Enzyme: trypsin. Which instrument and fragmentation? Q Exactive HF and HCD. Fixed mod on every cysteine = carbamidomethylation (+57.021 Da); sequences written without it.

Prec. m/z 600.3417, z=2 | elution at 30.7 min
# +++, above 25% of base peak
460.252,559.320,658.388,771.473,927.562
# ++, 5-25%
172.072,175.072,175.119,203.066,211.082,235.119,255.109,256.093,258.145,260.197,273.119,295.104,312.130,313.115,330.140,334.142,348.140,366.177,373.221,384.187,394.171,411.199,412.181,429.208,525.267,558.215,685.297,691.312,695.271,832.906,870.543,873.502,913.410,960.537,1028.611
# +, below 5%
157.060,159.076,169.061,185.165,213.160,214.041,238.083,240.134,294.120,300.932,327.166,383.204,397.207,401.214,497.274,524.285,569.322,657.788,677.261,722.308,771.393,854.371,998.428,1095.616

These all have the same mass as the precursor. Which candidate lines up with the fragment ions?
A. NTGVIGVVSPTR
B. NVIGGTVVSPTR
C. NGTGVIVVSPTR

Select C (NGTGVIVVSPTR). b and y ions with a match: 7 for A, 5 for B and 13 for C.

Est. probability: 99%
Peak identities: internal-GT = 159.076 | b2 = 172.072 | y1 = 175.119 | internal-VI-CO = 185.165 | internal-VI = 213.160 | internal-TGV-H2O = 240.134 | b3-H2O = 255.109 | b3-NH3 = 256.093 | internal-TGV = 258.145 | b3 = 273.119 | b4-H2O = 312.130 | b4-NH3 = 313.115 | b4 = 330.140 | y3 = 373.221 | a5 = 401.214 | b5-H2O = 411.199 | b5-NH3 = 412.181 | b5 = 429.208 | y4 = 460.252 | b6-H2O = 524.285 | b6-NH3 = 525.267 | y5 = 559.320 | y6 = 658.388 | y7 = 771.473 | y8 = 870.543 | y9 = 927.562 | y10 = 1028.611